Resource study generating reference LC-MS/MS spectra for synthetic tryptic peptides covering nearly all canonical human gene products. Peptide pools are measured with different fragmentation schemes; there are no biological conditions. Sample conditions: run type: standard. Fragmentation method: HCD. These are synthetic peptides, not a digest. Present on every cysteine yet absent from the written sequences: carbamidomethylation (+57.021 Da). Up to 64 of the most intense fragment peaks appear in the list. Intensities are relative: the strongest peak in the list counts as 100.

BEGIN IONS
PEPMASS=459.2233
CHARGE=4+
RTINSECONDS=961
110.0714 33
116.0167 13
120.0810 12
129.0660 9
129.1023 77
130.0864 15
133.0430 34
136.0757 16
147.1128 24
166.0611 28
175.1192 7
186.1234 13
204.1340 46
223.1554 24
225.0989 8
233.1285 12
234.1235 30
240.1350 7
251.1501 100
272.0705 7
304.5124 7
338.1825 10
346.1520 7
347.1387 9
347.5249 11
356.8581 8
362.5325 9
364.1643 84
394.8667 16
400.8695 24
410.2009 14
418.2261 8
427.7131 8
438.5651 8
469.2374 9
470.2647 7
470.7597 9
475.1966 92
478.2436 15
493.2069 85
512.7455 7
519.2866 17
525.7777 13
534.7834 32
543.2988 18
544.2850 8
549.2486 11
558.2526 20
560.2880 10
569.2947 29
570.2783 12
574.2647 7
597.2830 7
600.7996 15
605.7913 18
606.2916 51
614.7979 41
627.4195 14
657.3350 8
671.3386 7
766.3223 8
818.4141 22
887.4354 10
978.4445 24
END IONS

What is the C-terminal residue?
It is lysine (K).

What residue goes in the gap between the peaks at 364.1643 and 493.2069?
gap=129.0426; residue=glutamate (E); residue mass=129.0426

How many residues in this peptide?
The peptide has 15 residues.

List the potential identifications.
LHSGKRPYECLECGK
Confidence: very high, 99%

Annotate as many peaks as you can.
110.07 imm H
129.10 y1-18
130.09 y1-17
133.04 imm C(cam)
136.08 imm Y
147.11 y1
186.12 y2-18
204.13 y2
223.16 a2
225.10 internal HS
251.15 b2
338.18 b3
346.15 y3-18
347.14 y3-17
356.86 b9^3
364.16 y3
410.20 b10^3
470.26 b8^2
475.20 y4-18
493.21 y4
525.78 b9-18^2
534.78 b9^2
574.26 y14^3
605.79 b10-18^2
606.29 y5
614.80 b10^2
671.34 b11^2
766.32 y6

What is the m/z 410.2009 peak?
m/z 410.2009 corresponds to b10^3, i.e. the first 10 residues (LHSGKRPYEC), charge 3+.

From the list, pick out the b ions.
b2, b3, b8, b9, b10 and b11.

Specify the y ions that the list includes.
y1, y2, y3, y4, y5, y6 and y14.